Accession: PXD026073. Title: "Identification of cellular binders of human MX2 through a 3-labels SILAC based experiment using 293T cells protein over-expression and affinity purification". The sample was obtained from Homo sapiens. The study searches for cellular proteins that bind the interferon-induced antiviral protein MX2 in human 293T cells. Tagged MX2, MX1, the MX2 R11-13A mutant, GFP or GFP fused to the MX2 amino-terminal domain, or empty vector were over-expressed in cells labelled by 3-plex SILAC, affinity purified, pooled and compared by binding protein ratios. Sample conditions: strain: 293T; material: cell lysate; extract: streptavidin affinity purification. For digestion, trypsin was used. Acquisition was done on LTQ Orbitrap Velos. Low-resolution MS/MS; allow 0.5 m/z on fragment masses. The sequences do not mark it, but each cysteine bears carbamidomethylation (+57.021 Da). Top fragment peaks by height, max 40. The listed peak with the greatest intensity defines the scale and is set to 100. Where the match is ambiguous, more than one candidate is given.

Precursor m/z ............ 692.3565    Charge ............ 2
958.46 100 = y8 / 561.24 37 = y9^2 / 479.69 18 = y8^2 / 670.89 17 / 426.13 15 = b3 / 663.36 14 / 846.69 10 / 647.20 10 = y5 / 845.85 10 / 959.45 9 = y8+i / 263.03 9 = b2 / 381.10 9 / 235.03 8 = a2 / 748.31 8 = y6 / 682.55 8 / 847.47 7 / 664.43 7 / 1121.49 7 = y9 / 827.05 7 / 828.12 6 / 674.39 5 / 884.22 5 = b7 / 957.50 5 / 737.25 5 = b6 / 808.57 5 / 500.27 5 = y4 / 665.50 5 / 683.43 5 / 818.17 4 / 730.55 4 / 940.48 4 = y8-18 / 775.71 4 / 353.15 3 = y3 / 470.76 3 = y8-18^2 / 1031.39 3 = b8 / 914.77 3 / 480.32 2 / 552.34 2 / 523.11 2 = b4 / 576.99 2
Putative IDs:
#1 DFYPLTFFTAR[+6.0201] (confidence 99%)
Modified residues: a heavy SILAC label on R11
Chemical formula: C62[13C]6H92N14O17
Monoisotopic mass: 1382.6966 Da
Precursor error: +1.3 ppm
Explained intensity: 64%
Backbone bonds with an ion: 7 of 10
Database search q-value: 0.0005
Species: Homo sapiens
Neutral mass: 1382.698 Da
Stretches of unproven order: D1-F2, T9-R11